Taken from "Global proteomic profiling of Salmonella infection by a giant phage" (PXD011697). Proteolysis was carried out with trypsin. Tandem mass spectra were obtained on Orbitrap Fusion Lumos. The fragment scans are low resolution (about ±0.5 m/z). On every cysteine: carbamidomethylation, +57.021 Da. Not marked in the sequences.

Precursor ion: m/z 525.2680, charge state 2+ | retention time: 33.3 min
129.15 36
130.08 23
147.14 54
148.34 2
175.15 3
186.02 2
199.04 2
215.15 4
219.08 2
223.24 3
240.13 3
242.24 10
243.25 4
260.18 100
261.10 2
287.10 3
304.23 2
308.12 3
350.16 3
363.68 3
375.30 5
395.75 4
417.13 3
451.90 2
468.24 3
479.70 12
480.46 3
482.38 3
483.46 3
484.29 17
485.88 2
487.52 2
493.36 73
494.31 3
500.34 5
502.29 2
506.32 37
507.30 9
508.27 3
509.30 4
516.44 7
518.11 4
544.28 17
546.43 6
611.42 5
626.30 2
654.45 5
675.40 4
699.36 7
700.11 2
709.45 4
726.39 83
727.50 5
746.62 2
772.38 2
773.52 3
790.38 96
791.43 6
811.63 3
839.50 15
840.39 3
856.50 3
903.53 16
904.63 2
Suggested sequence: M[Oxidation]RIEEDLK [near certain]
Chemical formula: C43H76N12O16S | Calculated mass: 1048.5223 Da | Precursor error: -0.8 ppm | Intensity explained: 45% | Order not shown by the fragments: M1-R2, I3-E4
Annotation: y2 (260.18); b6 (790.38); y1 (147.14); y1-H2O (129.15); b7 (903.53); y2-H2O (242.24); b6 isotope (791.43); b4 (546.43); y3 (375.30); b5 (675.40); b2-NH3 (287.10); b7 isotope (904.63); b6-H2O (772.38); b2 (304.23)